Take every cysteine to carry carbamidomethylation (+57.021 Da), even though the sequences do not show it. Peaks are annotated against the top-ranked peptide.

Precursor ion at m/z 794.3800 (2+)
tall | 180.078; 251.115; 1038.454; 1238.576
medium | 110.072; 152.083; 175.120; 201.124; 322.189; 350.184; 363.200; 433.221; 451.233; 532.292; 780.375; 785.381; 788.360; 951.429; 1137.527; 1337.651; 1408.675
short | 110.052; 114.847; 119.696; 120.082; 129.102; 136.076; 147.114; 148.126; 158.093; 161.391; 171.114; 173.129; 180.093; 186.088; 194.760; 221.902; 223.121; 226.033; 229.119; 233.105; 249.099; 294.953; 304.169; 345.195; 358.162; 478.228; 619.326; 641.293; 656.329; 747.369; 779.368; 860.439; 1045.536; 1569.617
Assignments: y1 +R at 175.120, y3 +ST at 363.200, y4 +D at 478.228, y5 +Y at 641.293, y6 +F at 788.360, y7 +Y at 951.429, y8 +S at 1038.454, y9 +V at 1137.527, y10 +T at 1238.576, y11 +V at 1337.651, y12 +A at 1408.675, b1 +[+42.0106]-H at 180.078, b2 +A at 251.115, b3 +V at 350.184, b4 +T at 451.233, y1-NH3 at 158.093, b2-H2O at 233.105, b4-H2O at 433.221, b5-H2O at 532.292, b6-H2O at 619.326, a1 at 152.083, a2 at 223.121, a3 at 322.189, precursor-H2O^2 at 785.381, int AV at 171.114, int VT-CO at 173.129, int VT at 201.124, immonium H at 110.072, immonium F at 120.082, immonium Y at 136.076
Candidates: {"[+42.0106]-HAVTVSYFYDSTR": 0.99}
PTMs: acetylation on the N-terminus
Formula: C72H102N18O23
Theoretical neutral mass: 1586.7365 Da
Intensity explained: 89%
Backbone bonds with an ion: 11 of 12
Measured neutral mass: 1586.745 Da

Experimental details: The origin of the sample is Homo sapiens. Proteins were proteolysed with trypsin. Fragmentation | HCD.